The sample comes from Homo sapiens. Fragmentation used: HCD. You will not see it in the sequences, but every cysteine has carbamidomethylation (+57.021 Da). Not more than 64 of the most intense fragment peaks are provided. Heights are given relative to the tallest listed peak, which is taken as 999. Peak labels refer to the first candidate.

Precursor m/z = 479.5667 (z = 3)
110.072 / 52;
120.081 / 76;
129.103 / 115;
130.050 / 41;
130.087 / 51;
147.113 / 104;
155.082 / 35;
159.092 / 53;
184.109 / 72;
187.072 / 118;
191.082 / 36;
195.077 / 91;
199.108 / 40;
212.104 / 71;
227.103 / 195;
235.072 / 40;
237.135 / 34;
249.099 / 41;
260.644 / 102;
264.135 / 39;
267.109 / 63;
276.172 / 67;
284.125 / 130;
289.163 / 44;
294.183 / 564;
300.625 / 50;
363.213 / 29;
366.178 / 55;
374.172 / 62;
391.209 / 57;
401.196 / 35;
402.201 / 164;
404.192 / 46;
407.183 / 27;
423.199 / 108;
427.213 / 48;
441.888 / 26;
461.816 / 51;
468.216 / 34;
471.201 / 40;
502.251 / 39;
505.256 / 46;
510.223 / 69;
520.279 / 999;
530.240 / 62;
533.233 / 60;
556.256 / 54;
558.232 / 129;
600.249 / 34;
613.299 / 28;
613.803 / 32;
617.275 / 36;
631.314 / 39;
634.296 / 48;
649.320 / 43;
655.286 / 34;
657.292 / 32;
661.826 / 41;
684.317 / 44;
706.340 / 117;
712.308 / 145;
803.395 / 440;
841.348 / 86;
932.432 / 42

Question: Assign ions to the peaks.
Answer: 147.113 [y1 +K], 294.183 [y2 +F], 520.279 [y4 +PE], 260.644 [y4++], 649.320 [y5 +E], 706.340 [y6 +G], 803.395 [y7 +P], 402.201 [y7++], 932.432 [y8 +E], 613.299 [y11++ +GVH], 661.826 [y12++ +P], 212.104 [b2 +NP], 505.256 [b5 +GVH], 634.296 [b6 +E], 366.178 [b7++ +P], 129.103 [y1-H2O], 130.087 [y1-NH3], 276.172 [y2-H2O], 631.314 [y5-H2O], 195.077 [b2-NH3], 617.275 [b6-NH3], 184.109 [a2], 155.082 [PG internal], 187.072 [GE internal], 199.108 [EP-CO internal], 227.103 [EP internal], 237.135 [VH internal], 249.099 [HE-H2O internal], 267.109 [HE internal], 284.125 [EPG internal], 374.172 [PEF internal], 391.209 [PGVH internal], 423.199 [GVHE internal], 510.223 [PGEPE internal], 657.292 [PGEPEF internal], 110.072 [H immonium], 120.081 [F immonium], 613.803 [y11++ iso1]

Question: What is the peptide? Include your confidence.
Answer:
#1 NPGVHEPGEPEFK - confident